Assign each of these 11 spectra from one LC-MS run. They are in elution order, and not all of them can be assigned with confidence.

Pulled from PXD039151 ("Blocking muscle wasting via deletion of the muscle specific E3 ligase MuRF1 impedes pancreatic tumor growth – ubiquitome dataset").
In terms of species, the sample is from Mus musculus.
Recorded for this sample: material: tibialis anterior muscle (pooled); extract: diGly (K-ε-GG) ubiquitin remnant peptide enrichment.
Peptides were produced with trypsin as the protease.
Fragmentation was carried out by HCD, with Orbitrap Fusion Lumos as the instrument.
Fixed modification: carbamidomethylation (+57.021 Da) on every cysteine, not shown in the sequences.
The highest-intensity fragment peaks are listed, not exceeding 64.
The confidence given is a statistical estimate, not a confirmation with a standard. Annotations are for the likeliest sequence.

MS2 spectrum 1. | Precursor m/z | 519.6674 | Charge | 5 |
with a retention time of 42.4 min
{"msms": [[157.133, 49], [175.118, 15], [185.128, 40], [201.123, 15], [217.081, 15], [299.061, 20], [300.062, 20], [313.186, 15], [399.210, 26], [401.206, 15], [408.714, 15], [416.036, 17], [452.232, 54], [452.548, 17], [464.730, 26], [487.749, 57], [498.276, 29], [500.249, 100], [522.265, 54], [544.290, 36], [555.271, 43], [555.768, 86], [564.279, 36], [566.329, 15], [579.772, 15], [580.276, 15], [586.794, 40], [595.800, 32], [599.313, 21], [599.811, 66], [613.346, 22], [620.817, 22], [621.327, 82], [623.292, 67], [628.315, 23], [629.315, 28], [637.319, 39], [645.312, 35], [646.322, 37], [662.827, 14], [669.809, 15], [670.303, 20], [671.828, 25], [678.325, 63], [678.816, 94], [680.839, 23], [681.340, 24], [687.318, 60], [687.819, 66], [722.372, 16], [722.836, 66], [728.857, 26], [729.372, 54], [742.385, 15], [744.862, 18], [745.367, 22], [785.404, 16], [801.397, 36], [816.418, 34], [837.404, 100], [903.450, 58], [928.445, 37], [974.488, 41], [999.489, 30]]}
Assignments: y4 566.329; y6 816.418; y6++ 408.714; y7 903.450; y7++ 452.232; y8 974.488; y8++ 487.749; y9++ 544.290; b2 217.081; b10++ 595.800; b11++ 646.322; b15+++ 564.279; y10-H2O++ 599.313; y10-NH3++ 599.811; b10-H2O++ 586.794; b11-H2O++ 637.319; b12-H2O++ 680.839; b13-H2O++ 744.862; b14-H2O++ 801.397; b15-NH3++ 837.404; internal-QLA 313.186; b12-H2O++ isotope 681.340; b13-H2O++ isotope 745.367
Plausible peptides:
  ESLIM[Oxidation]HHVLNTSQLASSYQYKK as its M+1 isotope - 85%
Modified residues: oxidation on M5
Monoisotopic mass: 2592.3006 Da
Precursor neutral mass: 2593.301 Da (M+1 peak)
Order taken from the database: E1-S2, L3-N10, S12-Q13, S17-Y18, Q19-K22

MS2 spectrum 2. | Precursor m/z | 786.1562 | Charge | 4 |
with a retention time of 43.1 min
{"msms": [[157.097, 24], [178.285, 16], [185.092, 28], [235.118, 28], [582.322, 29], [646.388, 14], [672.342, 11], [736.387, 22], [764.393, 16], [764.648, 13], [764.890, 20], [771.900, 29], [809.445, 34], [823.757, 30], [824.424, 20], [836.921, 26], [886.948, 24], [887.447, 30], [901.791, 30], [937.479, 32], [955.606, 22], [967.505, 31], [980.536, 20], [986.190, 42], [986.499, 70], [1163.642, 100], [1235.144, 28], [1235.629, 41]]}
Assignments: y6 646.388; y7 809.445; y11 1163.642; y11++ 582.322; y15++ 736.387; y16++ 771.900; y18++ 886.948; y19++ 937.479; y24++ 1235.144; y24+++ 823.757; y26+++ 901.791; y29+++ 986.190; b2 185.092; b7 672.342; a2 157.097; internal-PH 235.118; y18++ isotope 887.447
Plausible peptides:
  SPGPVPHPAQGK[GG]TTEAGGGHPSGIYSAIISR as its M+1 isotope - 90%
Modified residues: a diglycine remnant of ubiquitin on K12
Monoisotopic mass: 3139.5799 Da
Source protein: Calpain-3 (Capn3, Q64691)
Taxon: Mus musculus
Precursor neutral mass: 3140.596 Da (M+1 peak)
Order taken from the database: S1-P2, G3-V5, P6-H7, P8-K12, T14-E15, G17-H20, P21-I24, S26-R31

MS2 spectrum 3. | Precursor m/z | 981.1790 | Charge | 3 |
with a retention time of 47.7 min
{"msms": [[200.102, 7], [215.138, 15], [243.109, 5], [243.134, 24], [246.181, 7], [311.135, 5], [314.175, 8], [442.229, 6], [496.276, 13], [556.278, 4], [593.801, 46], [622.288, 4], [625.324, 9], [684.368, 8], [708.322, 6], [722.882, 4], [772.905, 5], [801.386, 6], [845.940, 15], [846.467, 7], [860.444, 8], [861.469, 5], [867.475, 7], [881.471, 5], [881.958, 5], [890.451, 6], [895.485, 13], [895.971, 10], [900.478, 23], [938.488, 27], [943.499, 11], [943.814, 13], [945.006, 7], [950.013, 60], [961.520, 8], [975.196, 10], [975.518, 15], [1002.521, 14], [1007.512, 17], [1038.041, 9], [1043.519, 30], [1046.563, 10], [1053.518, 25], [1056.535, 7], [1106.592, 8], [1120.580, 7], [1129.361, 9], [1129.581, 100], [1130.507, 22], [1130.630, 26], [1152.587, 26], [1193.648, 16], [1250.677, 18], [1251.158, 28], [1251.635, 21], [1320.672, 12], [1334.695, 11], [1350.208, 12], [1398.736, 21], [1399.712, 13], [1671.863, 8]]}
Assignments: y2 246.181; y4 496.276; y5 625.324; b2 243.134; b3 314.175; b4 442.229; b5 556.278; b6 684.368; b9 1043.519; b15++ 895.971; a2 215.138
Plausible peptides:
  IEAQNKPFDAK[GG]TSVFVAEPKESYVK as its M+2 isotope - 80%
  IEAQNKPFDAKTSVFVAEPK[GG]ESYVK as its M+2 isotope - 10%
Too few site-determining ions to place the modification firmly.
Source protein: Myosin-8 (Myh8, P13542)
Taxon: Mus musculus
Precursor neutral mass: 2940.515 Da (M+2 peak)

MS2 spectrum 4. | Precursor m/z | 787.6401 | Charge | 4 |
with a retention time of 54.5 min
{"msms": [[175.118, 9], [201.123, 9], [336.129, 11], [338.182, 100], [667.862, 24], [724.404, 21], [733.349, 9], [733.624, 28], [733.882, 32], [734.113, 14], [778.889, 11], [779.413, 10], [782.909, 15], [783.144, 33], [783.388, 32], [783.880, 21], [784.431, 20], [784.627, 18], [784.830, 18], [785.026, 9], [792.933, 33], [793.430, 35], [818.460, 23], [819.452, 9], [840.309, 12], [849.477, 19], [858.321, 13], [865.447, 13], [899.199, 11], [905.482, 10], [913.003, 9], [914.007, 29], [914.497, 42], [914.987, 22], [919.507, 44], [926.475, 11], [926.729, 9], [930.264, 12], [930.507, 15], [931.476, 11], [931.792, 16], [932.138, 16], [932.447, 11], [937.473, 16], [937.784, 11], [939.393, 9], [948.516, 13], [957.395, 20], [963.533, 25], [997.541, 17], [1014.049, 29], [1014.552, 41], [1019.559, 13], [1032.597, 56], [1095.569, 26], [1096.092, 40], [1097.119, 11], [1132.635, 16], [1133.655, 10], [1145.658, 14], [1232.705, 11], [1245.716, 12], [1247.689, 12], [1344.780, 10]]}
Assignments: y1 175.118; y2 338.182; y12++ 667.862; y13++ 724.404; y14++ 792.933; y15++ 849.477; y16++ 914.007; y17++ 963.533; y18++ 1014.049; b8 858.321; b9 957.395; y16-NH3++ 905.482; b3-H2O 336.129; b8-H2O 840.309; p-NH3++++ 783.144; p-NH3++++ isotope 783.388; y14++ isotope 793.430; y18++ isotope 1014.552
Plausible peptides:
  ESHDSTSNVYTVELHIGKVVLGDRGDYR as its M+1 isotope - 90%
Modified residues: none
Monoisotopic mass: 3145.5429 Da
Source protein: Myosin-binding protein C, fast-type (Mybpc2, Q5XKE0)
Taxon: Mus musculus
Precursor neutral mass: 3146.531 Da (M+1 peak)
Order taken from the database: E1-N8, G17-D26

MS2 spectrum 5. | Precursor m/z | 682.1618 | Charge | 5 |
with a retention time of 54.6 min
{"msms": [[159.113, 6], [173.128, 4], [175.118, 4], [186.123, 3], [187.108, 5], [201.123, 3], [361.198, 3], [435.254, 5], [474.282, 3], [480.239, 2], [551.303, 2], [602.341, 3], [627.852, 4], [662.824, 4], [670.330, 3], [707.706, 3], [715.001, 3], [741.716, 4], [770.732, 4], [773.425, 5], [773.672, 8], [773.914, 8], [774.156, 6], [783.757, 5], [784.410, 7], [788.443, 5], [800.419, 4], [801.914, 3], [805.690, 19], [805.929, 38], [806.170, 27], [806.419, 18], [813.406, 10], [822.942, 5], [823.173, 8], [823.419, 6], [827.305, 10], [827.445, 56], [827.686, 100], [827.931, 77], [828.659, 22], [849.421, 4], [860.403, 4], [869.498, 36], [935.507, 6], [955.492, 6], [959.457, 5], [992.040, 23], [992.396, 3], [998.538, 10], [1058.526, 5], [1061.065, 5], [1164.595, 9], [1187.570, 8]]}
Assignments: y1 175.118; y2 361.198; y3 474.282; y4 602.341; y7 869.498; y7++ 435.254; y8 998.538; y11++ 627.852; y16++ 992.040; b2 187.108; b9 959.457; b9++ 480.239; b10 1058.526; b19+++ 741.716; a2 159.113
Plausible peptides:
  VSEARPSTMVVEHPEFLK[GG]AGKEPGLQIWR as its M+1 isotope - 70%
  VSEARPSTMVVEHPEFLKAGK[GG]EPGLQIWR as its M+1 isotope - 15%
Too few site-determining ions to place the modification firmly.
Source protein: Gelsolin (Gsn, P13020)
Taxon: Mus musculus
Precursor neutral mass: 3405.773 Da (M+1 peak)

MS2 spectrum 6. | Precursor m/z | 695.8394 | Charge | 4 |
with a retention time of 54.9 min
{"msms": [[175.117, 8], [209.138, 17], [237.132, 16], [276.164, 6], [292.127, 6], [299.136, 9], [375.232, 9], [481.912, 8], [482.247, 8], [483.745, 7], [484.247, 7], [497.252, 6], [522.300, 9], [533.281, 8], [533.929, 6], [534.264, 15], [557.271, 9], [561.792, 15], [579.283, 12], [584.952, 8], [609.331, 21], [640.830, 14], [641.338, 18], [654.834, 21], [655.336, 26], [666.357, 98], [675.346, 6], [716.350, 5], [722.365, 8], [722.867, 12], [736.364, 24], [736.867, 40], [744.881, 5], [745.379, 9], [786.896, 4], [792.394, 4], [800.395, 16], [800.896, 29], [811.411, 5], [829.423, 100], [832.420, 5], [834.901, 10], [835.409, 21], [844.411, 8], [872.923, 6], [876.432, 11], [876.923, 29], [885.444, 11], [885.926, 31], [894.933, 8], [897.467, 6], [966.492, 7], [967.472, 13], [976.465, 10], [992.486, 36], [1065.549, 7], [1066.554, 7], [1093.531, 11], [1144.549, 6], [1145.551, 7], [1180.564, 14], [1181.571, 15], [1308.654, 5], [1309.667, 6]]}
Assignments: y1 175.117; y2 276.164; y3 375.232; y4 522.300; y5 609.331; y6 666.357; y8 992.486; y9 1093.531; y10 1180.564; b2 237.132; b5 579.283; b6 716.350; b7 829.423; b8 966.492; b8++ 483.745; b9 1065.549; b9++ 533.281; b10++ 561.792; b11 1308.654; b11++ 654.834; b12++ 736.364; b13++ 800.395; b13+++ 533.929; b21+++ 835.409; b7-H2O 811.411; b14-H2O++ 834.901; b15-H2O++ 885.444; b15-NH3++ 885.926; a2 209.138; internal-YQ 292.127; b8++ isotope 484.247; b13+++ isotope 534.264; b11++ isotope 655.336; b12++ isotope 736.867; b13++ isotope 800.896; b9 isotope 1066.554; y10 isotope 1181.571; b11 isotope 1309.667
Plausible peptides:
  HVNIDHLHVGWYQSTYYGSFVTR as its M+1 isotope - 90%
Modified residues: none
Monoisotopic mass: 2778.3303 Da
Source protein: Eukaryotic translation initiation factor 3 subunit H (Eif3h, Q91WK2)
Taxon: Mus musculus
Precursor neutral mass: 2779.328 Da (M+1 peak)
Order taken from the database: H1-V2, N3-D5

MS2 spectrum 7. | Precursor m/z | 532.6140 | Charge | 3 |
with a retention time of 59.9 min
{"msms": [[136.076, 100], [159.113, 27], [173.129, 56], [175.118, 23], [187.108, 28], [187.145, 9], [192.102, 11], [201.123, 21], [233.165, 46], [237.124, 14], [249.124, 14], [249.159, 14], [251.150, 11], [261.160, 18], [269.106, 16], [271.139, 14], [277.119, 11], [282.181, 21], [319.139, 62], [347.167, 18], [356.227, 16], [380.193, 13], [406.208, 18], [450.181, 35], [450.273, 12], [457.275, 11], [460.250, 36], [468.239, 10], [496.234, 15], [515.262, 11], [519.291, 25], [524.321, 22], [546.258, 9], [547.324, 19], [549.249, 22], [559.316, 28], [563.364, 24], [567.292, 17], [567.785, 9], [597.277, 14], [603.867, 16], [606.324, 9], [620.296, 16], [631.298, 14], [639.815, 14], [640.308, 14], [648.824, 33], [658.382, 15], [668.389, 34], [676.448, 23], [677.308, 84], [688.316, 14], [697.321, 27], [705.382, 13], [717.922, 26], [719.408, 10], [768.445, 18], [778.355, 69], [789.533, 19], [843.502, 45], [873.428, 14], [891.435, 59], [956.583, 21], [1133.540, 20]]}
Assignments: y2 319.139; y3 450.181; y4 549.249; y6 677.308; y7 778.355; y8 891.435; y9++ 567.292; y10++ 648.824; b2 187.108; y8-H2O 873.428; y10-H2O++ 639.815; y10-NH3++ 640.308; b3-H2O 282.181; a2 159.113; internal-SI-CO 173.129; internal-SI 201.123; internal-MH 269.106; internal-K[GG]L 356.227; internal-YK[GG] 406.208; internal-K[GG]LT 457.275; internal-IYK[GG] 519.291; internal-SIYK[GG] 606.324; imm(Y) 136.076
Plausible peptides:
  VSIYK[GG]LTGAVMHY - 99%
Modified residues: a diglycine remnant of ubiquitin on K5
Monoisotopic mass: 1594.8177 Da
Precursor neutral mass: 1594.820 Da
Order taken from the database: V1-S2, G8-A9, H12-Y13

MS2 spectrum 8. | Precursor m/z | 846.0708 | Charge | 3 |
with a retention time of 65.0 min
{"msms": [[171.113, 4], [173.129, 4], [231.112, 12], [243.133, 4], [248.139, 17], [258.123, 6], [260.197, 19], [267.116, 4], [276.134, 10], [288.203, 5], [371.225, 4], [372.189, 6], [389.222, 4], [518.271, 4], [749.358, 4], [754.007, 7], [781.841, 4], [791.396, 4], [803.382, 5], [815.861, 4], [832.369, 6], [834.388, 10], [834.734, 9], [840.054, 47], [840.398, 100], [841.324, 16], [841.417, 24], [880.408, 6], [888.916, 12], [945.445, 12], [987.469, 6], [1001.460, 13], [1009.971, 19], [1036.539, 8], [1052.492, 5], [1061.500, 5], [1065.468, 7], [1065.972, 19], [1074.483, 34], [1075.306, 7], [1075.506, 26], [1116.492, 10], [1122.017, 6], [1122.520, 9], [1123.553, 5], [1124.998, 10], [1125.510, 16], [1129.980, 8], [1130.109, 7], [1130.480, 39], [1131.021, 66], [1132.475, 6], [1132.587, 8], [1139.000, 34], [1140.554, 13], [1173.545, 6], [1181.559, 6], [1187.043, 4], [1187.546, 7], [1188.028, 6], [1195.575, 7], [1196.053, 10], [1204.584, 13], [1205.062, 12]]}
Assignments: y2 260.197; y8 1036.539; y9 1173.545; y12++ 781.841; y13++ 832.369; y14++ 888.916; y15++ 945.445; y18++ 1131.021; y19++ 1204.584; y19+++ 803.382; b2 276.134; b3 389.222; b4 518.271; b16++ 1009.971; b17++ 1074.483; b18++ 1139.000; y3-H2O 371.225; y14-NH3++ 880.408; y18-H2O++ 1122.017; y18-NH3++ 1122.520; y19-H2O++ 1195.575; y19-NH3++ 1196.053; b2-H2O 258.123; b3-NH3 372.189; b16-NH3++ 1001.460; b17-H2O++ 1065.468; b17-NH3++ 1065.972; b18-NH3++ 1130.480; b19-NH3++ 1187.043; a2 248.139; p-H2O+++ 840.054; p-NH3+++ 840.398; internal-LE 243.133; b19-NH3++ isotope 1187.546
Plausible peptides:
  QFLEELLTTQCDRFSQEEIK and a sodium ion in place of a proton (+21.982 Da), position not fixed by the fragments - 90%
Precursor neutral mass: 2535.191 Da

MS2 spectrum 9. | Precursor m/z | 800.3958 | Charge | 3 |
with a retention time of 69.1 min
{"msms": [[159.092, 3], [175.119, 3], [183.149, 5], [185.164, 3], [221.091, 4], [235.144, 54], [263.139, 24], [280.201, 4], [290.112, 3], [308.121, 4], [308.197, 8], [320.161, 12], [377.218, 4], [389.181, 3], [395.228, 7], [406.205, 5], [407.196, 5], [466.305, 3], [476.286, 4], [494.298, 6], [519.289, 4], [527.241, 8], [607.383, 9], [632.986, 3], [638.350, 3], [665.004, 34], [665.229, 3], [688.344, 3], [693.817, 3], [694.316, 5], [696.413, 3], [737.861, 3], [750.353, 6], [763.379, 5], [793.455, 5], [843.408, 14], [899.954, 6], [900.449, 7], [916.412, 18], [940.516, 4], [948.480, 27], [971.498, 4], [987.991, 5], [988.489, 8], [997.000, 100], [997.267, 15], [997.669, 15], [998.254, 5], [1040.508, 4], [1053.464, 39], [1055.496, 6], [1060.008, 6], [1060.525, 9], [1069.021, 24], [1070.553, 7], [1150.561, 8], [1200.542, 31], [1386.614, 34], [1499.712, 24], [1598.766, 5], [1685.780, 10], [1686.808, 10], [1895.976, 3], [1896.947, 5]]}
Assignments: y1 175.119; y4 406.205; y5 519.289; y9 916.412; y10 1053.464; y10++ 527.241; y11 1200.542; y12 1386.614; y12++ 693.817; y13 1499.712; y13++ 750.353; y14 1598.766; y15 1685.780; y15++ 843.408; y16++ 899.954; y17 1895.976; y17++ 948.480; y18++ 997.000; y19++ 1040.508; y20++ 1069.021; y21++ 1150.561; b2 263.139; b3 320.161; b4 407.196; y18-H2O++ 987.991; y20-H2O++ 1060.008; y20-NH3++ 1060.525; b4-H2O 389.181; b18-H2O++ 988.489; a2 235.144; internal-YG 221.091; internal-PPI 308.197; internal-SPPI 395.228; internal-PPISV 494.298; internal-PPISVL 607.383; internal-PISVLW 696.413; imm(W) 159.092; y12++ isotope 694.316; y16++ isotope 900.449
Plausible peptides:
  VYGSPPISVLWFHD[Dehydrated]GNEISSGR - 65%
  VYGSPPISVLWFHDGNE[Dehydrated]ISSGR - 20%
Too few site-determining ions to place the modification firmly.
Source protein: Titin (Ttn, A2ASS6)
Taxon: Mus musculus
Precursor neutral mass: 2398.166 Da

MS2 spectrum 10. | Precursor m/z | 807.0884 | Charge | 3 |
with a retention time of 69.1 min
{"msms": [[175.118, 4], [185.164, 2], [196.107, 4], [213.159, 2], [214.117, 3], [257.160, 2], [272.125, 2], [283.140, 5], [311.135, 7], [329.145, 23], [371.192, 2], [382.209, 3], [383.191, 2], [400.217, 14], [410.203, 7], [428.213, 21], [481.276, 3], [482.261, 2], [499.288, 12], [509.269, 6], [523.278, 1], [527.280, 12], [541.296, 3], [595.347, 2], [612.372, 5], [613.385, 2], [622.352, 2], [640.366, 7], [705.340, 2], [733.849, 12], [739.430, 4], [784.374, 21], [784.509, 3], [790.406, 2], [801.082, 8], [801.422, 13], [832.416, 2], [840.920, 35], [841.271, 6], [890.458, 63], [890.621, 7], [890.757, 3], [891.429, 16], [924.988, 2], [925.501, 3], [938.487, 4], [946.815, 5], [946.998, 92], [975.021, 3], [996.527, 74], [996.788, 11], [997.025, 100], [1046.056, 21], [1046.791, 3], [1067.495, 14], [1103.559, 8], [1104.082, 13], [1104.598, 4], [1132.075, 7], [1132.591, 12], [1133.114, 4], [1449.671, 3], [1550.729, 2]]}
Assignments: y1 175.118; y10 1067.495; y12++ 705.340; y13++ 733.849; y14++ 784.374; y15++ 840.920; y16++ 890.458; y17++ 946.998; y18++ 996.527; y19++ 1046.056; y20++ 1103.559; y21++ 1132.075; b2 214.117; b3 329.145; b4 428.213; b5 527.280; b6 640.366; b7 739.430; y13-NH3 1449.671; y14-NH3 1550.729; y15-NH3++ 832.416; y17-NH3++ 938.487; b2-H2O 196.107; b3-H2O 311.135; b4-H2O 410.203; b5-H2O 509.269; b6-H2O 622.352; a4 400.217; a5 499.288; a6 612.372; p-H2O+++ 801.082; p-NH3+++ 801.422; internal-VI-CO 185.164; internal-VI 213.159; internal-GDV 272.125; internal-GDVV 371.192; y18++ isotope 997.025
Plausible peptides:
  K[Formyl]GDVVIVLTGWRPGSGFTNTMR - 70%
  [Formyl]-KGDVVIVLTGWRPGSGFTNTMR - 20%
Too few site-determining ions to place the modification firmly.
Source protein: Pyruvate kinase PKM (Pkm, P52480)
Taxon: Mus musculus
Precursor neutral mass: 2418.243 Da

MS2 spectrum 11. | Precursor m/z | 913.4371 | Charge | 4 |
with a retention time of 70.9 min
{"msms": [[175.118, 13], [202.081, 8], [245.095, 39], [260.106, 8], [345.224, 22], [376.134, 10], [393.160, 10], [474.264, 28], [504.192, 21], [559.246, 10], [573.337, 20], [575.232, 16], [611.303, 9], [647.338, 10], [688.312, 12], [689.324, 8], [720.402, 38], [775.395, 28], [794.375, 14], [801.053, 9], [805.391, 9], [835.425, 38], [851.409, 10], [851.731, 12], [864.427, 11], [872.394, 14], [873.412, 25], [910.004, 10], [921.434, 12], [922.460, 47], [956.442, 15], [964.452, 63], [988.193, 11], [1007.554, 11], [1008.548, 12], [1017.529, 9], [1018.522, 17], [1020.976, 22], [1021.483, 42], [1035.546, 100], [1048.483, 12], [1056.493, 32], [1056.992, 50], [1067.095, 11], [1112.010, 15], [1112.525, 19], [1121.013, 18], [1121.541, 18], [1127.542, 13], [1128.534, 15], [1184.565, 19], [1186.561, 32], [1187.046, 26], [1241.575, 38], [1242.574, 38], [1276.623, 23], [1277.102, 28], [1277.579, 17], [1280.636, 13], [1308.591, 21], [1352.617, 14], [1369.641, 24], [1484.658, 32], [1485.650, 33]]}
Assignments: y1 175.118; y3 345.224; y4 474.264; y5 573.337; y6 720.402; y7 835.425; y9 1127.542; y10 1184.565; y11 1241.575; y12 1369.641; y13 1484.658; y17++ 964.452; y18++ 1020.976; y19++ 1056.493; y23+++ 872.394; b5 647.338; b6 775.395; b7 922.460; b8 1035.546; b13++ 805.391; y12-NH3 1352.617; y20-NH3++ 1112.010; b8-H2O 1017.529; b8-NH3 1018.522; a8 1007.554; internal-SN 202.081; internal-PM[Oxidation] 245.095; internal-MQ 260.106; internal-PM[Oxidation]M 376.134; internal-PM[Oxidation]MQ 504.192; internal-PM[Oxidation]MQA 575.232; internal-PM[Oxidation]MQAI 688.312; a8 isotope 1008.548; y18++ isotope 1021.483; y19++ isotope 1056.992; y11 isotope 1242.574; y13 isotope 1485.650
Plausible peptides:
  KIEFEQFLPM[Oxidation]MQAISNNKDQGGYEDFVEGLR as its M+1 isotope - 20%
  KIEFEQFLPM[Oxidation]MQAISN[Deamidated]NKDQGGYEDFVEGLR - 20%
  KIEFEQFLPM[Oxidation]MQAISNN[Deamidated]KDQGGYEDFVEGLR - 15%
  KIEFEQFLPMM[Oxidation]QAISN[Deamidated]NKDQGGYEDFVEGLR - 10%
Precursor neutral mass: 3649.719 Da (M+1 peak)